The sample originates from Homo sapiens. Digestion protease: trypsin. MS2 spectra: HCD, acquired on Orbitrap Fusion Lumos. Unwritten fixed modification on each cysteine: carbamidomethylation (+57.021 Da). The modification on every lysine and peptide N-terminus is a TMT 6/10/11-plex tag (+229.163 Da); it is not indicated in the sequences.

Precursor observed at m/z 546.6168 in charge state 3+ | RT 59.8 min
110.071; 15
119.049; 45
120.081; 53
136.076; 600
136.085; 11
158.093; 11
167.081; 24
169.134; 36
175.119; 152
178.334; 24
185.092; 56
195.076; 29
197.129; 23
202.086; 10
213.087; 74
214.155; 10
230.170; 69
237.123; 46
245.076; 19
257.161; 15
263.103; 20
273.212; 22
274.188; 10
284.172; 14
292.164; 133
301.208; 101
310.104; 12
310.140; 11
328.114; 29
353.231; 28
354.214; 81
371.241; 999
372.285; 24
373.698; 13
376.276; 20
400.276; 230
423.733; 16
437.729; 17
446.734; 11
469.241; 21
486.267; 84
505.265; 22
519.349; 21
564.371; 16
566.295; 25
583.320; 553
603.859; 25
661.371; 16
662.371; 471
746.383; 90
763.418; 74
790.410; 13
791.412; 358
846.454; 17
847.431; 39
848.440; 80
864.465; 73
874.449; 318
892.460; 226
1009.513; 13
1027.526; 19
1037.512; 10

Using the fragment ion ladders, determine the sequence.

A precursor at m/z 546.6168 with charge 3+ means a neutral mass of 1636.829 Da.

y ladder (C-terminus first), start = water + proton (19.018):
y1 175.119: +156.101 = R
y2 274.188: +99.069 = V
y3 371.241: +97.053 = P
y4 486.267: +115.026 = D
y5 583.320: +97.053 = P
y6 746.383: +163.063 = Y
y7 847.431: +101.048 = T
End of the y ladder to MH+: 790.40 = residues left unassigned

b ladder from the N-terminus, baseline proton = 1.007:
b1 301.208: +300.201 = A with the terminal +229.16
b2 400.276: +99.068 = V
b4 662.371: +262.095 = perhaps D + F, or M + M (order unknown)
b5 791.412: +129.041 = E
b6 892.460: +101.048 = T

Sequence with mass gaps: AV[gap 262.095]ETYPDPVR.

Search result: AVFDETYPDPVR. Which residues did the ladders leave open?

262.095: FD, 262.095 by calculation
Its calculated mass is 1636.830 Da, and the precursor gives 1636.829.

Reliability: 99%
Ions assigned: y1 at 175.12; y2 at 274.19; y3 at 371.24; y4 at 486.27; y5 at 583.32; y5++ at 292.16; y6 at 746.38; y6++ at 373.70; y7 at 847.43; b1 at 301.21; b2 at 400.28; b4 at 662.37; b5 at 791.41; b6 at 892.46; y1-NH3 at 158.09; y2-NH3 at 257.16; y3-H2O at 353.23; y3-NH3 at 354.21; y4-NH3 at 469.24; y5-NH3 at 566.30; b6-H2O at 874.45; b7-H2O at 1037.51; a1 at 273.21; a2 at 372.29; a3 at 519.35; a5 at 763.42; a6 at 864.47; int(PV-CO) at 169.13; int(PD-CO) at 185.09; int(PV) at 197.13; int(PD) at 213.09; int(DE) at 245.08; int(FD) at 263.10; int(PDP) at 310.14; immonium F at 120.08; immonium Y at 136.08; cleaved tag at 230.17